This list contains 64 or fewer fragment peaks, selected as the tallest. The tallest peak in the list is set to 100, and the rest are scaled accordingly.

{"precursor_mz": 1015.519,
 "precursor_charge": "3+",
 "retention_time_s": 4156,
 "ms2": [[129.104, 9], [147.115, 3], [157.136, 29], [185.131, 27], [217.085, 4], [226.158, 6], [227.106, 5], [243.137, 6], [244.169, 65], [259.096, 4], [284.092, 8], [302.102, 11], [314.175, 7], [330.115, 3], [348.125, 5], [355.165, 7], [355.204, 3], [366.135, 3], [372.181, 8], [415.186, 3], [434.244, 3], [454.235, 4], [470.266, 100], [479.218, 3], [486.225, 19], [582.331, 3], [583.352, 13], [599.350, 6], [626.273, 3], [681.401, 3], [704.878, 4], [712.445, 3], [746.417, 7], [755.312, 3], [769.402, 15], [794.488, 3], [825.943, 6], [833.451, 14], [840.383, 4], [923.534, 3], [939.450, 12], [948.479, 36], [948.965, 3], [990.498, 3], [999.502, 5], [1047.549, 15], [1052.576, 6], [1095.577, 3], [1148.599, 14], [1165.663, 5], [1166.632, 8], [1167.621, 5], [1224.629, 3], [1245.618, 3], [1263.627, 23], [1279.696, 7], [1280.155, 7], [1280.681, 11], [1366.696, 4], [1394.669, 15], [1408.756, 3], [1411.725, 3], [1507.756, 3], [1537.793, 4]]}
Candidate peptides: {"ALEGDPEQVKVIEELMDTVDSYIPEPK": "99%"}
Mods: none
Molecular formula: C134H214N30O48S
Theoretical neutral mass: 3043.4947 Da
Matched intensity: 88%
Bond coverage: 19 of 26
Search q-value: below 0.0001
Order not shown by the fragments: A1-L2, G4-D5, P6-Q8, K10-I12, P24-E25
Matched peaks:
* 470.266 = y4
* 244.169 = y2
* 948.479 = y8
* 157.136 = a2
* 185.131 = b2
* 1263.627 = y11
* 486.225 = b5
* 1047.549 = y9
* 769.402 = b14++
* 1394.669 = y12
* 1148.599 = y10
* 833.451 = y7
* 583.352 = y5
* 939.450 = b9
* 302.102 = internal EGD
* 129.104 = y1-H2O
* 372.181 = internal IEE
* 284.092 = internal EGD-H2O
* 314.175 = b3
* 1280.155 = y22++
* 1279.696 = b12
* 355.165 = internal PEQ
* 746.417 = y6
* 226.158 = y2-H2O
* 243.137 = internal LE
* 825.943 = b15++
* 227.106 = internal PE
* 348.125 = internal MDT
* 999.502 = b18++
* 259.096 = internal EE
* 454.235 = internal PEQV
* 1537.793 = b14
* 840.383 = b8
* 704.878 = b13++
* 217.085 = internal DT
* 415.186 = internal LEGD
* 990.498 = b18-H2O++
* 681.401 = internal PEQVKV
* 330.115 = internal MDT-H2O
* 147.115 = y1
* 582.331 = internal PEQVK
* 1245.618 = y11-H2O
* 355.204 = y3-H2O
* 366.135 = internal DSY
* 1507.756 = y13
* 1408.756 = b13
* 479.218 = internal DSYI

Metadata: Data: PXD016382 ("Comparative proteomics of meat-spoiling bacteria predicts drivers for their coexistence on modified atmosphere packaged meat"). Sample details: material: bacterial cells; medium: meat simulation medium; time: exponential growth phase. Protein digestion was performed with trypsin. Spectra were acquired by HCD fragmentation; the instrument was Q Exactive HF-X.